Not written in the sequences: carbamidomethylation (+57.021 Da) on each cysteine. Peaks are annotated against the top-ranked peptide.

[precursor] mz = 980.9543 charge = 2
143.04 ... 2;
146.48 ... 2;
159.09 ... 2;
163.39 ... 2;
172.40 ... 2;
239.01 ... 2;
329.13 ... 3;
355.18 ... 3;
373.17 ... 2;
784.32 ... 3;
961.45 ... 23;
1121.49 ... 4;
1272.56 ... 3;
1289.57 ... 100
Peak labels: 159.09 is imm W, 329.13 is internal-PAC, 355.18 is internal-WPA, 961.45 is y9, 1121.49 is y10, 1272.56 is y12-NH3, 1289.57 is y12
Candidate peptides:
1. VLDASWPACPATCQAASR (confidence 60%)

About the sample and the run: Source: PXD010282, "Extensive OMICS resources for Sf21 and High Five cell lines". The study's record names Spodoptera frugiperda and Trichoplusia ni. Recorded for this sample: strain: High Five; material: cells; extract: tryptic peptides, high pH reversed-phase prefractionated; method: MaxQuant Andromeda peak list, HCD FTMS. Peptides were generated by digestion with trypsin. Fragment peaks have been charge-reduced to 1+ wherever their charge could be determined.